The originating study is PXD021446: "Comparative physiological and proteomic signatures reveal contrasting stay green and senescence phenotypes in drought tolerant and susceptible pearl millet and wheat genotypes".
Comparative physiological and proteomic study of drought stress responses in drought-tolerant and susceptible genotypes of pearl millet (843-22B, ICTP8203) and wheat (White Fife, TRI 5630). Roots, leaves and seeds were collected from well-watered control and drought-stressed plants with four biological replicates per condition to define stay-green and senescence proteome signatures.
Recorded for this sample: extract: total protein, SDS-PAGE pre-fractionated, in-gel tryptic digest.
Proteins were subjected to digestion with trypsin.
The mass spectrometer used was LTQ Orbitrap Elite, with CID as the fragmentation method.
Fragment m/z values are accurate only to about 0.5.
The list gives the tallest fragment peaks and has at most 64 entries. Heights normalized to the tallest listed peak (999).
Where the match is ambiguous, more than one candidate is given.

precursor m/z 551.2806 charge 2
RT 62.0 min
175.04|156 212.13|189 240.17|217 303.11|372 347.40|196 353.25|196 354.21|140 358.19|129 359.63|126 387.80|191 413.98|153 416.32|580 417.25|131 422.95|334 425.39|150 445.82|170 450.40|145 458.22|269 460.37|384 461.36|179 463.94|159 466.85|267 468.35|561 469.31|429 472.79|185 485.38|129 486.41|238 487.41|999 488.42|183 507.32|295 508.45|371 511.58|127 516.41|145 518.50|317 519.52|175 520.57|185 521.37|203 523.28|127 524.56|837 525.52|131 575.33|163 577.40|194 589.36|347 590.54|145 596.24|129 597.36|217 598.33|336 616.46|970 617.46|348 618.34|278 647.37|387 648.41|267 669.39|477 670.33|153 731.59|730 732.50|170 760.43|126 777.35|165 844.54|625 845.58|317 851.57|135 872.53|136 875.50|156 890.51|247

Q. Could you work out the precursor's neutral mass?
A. From (m/z − 1.00728) × 2 we get 1100.547 Da.

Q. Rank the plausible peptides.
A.
1) QELDEALQR, 90%
2) QEIDEALQR, 10%
Mass alone cannot separate the I and L versions.

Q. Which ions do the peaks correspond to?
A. {"416.32": "y3", "487.41": "y4", "616.46": "y5", "731.59": "y6", "844.54": "y7", "422.95": "y7(2+)", "486.41": "b4", "240.17": "b2-H2O", "353.25": "b3-H2O", "597.36": "b5-H2O", "669.39": "b6-NH3", "417.25": "y3+i", "488.42": "y4+i", "617.46": "y5+i", "670.33": "b6-NH3+i", "732.50": "y6+i", "845.58": "y7+i"}

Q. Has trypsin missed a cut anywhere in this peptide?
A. No.

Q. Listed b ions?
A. b4.